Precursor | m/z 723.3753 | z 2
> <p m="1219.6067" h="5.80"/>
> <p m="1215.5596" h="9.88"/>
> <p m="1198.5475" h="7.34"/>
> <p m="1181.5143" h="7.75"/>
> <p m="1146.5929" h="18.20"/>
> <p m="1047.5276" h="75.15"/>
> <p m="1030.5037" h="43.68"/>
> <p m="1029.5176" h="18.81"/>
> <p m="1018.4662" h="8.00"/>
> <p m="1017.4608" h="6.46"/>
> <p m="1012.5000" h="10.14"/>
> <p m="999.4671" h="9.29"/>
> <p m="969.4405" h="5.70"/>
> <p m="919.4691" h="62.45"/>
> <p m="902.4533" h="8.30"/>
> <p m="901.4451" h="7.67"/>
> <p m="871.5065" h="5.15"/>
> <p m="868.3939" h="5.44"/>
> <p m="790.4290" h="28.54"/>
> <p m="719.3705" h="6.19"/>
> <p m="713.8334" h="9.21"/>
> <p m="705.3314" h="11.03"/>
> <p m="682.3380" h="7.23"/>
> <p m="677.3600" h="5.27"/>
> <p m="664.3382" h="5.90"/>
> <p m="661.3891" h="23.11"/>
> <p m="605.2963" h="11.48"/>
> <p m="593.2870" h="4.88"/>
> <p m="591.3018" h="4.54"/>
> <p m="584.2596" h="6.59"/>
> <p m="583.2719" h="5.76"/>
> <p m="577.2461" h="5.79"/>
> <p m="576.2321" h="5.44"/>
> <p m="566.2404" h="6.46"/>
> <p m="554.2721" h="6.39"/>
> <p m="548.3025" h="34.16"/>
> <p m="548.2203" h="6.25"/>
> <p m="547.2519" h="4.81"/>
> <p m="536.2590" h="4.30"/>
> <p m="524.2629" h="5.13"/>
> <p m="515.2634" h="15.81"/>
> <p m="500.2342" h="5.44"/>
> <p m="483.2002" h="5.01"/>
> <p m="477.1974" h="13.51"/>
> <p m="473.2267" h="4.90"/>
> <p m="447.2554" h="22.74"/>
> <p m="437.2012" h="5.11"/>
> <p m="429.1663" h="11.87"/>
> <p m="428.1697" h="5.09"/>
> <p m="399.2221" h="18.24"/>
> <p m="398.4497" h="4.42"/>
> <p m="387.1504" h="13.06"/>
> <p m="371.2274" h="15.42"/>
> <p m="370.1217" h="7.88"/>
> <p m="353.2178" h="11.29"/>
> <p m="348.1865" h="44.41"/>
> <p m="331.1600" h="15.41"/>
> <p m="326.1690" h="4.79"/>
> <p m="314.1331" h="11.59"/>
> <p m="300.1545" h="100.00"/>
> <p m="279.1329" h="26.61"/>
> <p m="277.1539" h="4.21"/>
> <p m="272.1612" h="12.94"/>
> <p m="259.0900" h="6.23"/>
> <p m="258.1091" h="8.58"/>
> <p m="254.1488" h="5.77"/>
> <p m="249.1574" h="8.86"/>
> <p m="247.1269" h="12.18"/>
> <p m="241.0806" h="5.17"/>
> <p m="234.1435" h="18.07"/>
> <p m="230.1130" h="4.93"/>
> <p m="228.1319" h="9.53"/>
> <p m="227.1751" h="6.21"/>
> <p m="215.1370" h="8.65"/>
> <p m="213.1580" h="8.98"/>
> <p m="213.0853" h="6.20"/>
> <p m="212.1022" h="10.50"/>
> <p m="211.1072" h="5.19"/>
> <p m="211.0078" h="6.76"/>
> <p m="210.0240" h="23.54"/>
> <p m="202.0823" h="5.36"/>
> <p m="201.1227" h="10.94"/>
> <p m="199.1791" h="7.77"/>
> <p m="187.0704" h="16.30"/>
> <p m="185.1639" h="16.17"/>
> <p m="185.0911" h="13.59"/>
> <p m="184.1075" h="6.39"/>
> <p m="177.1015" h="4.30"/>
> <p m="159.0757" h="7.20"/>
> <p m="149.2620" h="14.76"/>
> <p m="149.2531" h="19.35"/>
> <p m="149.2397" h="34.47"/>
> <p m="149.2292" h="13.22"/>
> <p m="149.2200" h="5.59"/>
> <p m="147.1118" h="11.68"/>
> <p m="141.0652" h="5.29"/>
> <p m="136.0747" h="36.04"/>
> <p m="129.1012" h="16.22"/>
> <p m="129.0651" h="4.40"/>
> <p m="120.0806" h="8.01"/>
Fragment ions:
y_1 147.11
y_2 234.14
y_3 348.19
y_4 447.26
y_5 548.30
y_6 661.39
y_7 790.43
y_8 919.47
y_9 1047.53
y_9++ 524.26
y_10 1146.59
b_2 187.07
b_3 300.15
b_4 399.22
y_1-H2O 129.10
y_3-NH3 331.16
y_9-H2O 1029.52
y_9-NH3 1030.50
y_9-H2O++ 515.26
a_2 159.08
a_3 272.16
a_4 371.23
int LV-CO 185.16
int TV 201.12
int NS 202.08
int LV 213.16
int LT 215.14
int VQ 228.13
int QE-CO 230.11
int EE-H2O 241.08
int QE 258.11
int EE 259.09
int QEE 387.15
int QEEL 500.23
Peptide call: ADLVQEELTVNSK, 0.99
PTMs: none
Formula: C61H104N16O24
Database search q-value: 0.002
Neutral mass: 1444.736 Da

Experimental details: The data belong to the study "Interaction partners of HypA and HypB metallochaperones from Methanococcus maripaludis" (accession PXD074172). Taxon: Methanococcus maripaludis. Conditions of this sample: material: Strep-Tactin affinity-purified protein complexes. Digestion of the proteins employed trypsin. The mass spectrometer used for acquisition was Orbitrap Fusion Lumos.